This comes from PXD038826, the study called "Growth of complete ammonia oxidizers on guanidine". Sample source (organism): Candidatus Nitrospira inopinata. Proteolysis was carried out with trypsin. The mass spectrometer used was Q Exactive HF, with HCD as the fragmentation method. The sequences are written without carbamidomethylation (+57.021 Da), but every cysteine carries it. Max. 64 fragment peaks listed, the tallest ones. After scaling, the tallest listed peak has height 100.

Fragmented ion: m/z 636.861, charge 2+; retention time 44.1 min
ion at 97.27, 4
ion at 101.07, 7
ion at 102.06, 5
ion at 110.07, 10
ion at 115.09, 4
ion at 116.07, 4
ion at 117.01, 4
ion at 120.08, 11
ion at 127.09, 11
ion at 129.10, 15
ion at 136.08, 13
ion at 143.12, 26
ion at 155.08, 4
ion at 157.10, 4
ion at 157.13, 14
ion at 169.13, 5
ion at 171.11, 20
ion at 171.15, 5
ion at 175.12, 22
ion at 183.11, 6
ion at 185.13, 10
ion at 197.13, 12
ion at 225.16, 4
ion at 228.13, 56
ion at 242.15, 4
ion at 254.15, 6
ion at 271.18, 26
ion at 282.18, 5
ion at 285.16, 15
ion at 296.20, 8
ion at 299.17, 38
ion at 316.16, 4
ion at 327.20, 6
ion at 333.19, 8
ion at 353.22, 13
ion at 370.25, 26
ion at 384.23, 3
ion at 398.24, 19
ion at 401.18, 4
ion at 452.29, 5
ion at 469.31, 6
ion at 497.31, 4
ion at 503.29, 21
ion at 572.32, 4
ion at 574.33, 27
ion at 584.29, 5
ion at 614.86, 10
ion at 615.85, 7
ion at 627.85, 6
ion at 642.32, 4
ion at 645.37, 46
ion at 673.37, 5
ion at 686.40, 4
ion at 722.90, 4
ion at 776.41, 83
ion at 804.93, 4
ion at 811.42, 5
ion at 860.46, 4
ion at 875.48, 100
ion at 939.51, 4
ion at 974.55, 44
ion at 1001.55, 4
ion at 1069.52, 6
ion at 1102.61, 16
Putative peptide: GLGAVVMAAGLGTR, confident, 99%
PTMs: none
Theoretical neutral mass: 1271.7020 Da
Backbone bonds with an ion: 10 of 13
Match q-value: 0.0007
From protein: Bifunctional protein GlmU (glmU, A0A0S4KVV4)
Protein positions: 16-29
Observed mass: 1271.707 Da
Residues the ladder does not order: G1-L2, G10-L11, G12-T13
Ions assigned:
  143.12 a(2)
  171.11 b(2)
  175.12 y(1)
  228.13 b(3)
  242.15 int LGA
  271.18 a(4)
  299.17 b(4)
  316.16 y(3)-NH3
  327.20 int GAVV
  333.19 y(3)
  370.25 a(5)
  398.24 b(5)
  469.31 a(6)
  497.31 b(6)
  503.29 y(5)
  574.33 y(6)
  627.85 prec-H2O(2+)
  645.37 y(7)
  776.41 y(8)
  875.48 y(9)
  974.55 y(10)
  1102.61 y(12)